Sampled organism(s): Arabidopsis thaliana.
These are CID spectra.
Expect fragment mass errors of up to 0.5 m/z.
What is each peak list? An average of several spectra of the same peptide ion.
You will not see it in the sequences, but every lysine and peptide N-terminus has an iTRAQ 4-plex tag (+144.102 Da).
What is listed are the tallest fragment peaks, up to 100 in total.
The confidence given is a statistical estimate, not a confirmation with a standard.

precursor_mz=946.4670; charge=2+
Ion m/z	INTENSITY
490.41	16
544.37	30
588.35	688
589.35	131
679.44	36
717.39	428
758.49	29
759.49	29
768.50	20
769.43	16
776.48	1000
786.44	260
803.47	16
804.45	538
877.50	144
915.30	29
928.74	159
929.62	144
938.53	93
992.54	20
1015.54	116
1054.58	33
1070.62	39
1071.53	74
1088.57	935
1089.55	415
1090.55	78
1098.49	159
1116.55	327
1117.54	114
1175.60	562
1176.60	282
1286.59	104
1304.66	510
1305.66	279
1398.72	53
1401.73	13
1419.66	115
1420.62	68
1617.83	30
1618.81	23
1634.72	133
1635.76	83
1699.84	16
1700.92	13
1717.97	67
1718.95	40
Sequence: LNTDESPNTPGQYGVR
Assignment confidence: very high
Modifications: only the fixed ones
Calculated monoisotopic mass: 1890.9194 Da
Cleavages seen: 11 of 15
Protein: Thioredoxin M2, chloroplastic (TRXM2, Q9SEU8)
Location: 136-151
Organism: Arabidopsis thaliana
Stretches of unproven order: N2-T3, P7-N8, G11-Q12, Y13-G14
Peaks accounted for:
* 679.44 = y6
* 776.48 = y7
* 877.50 = y8
* 1088.57 = y10
* 1175.60 = y11
* 1304.66 = y12
* 1419.66 = y13
* 1634.72 = y15
* 588.35 = b4
* 717.39 = b5
* 804.45 = b6
* 1015.54 = b8
* 1116.55 = b9
* 1398.72 = b12
* 1618.81 = b14
* 1717.97 = b15
* 758.49 = y7-H2O
* 759.49 = y7-NH3
* 1070.62 = y10-H2O
* 1071.53 = y10-NH3
* 1286.59 = y12-H2O
* 1401.73 = y13-H2O
* 1617.83 = y15-NH3
* 786.44 = b6-H2O
* 1098.49 = b9-H2O
* 1699.84 = b15-H2O
* 589.35 = b4 iso1
* 1089.55 = y10 iso1
* 1117.54 = b9 iso1
* 1176.60 = y11 iso1
* 1305.66 = y12 iso1
* 1420.62 = y13 iso1
* 1635.76 = y15 iso1
* 1718.95 = b15 iso1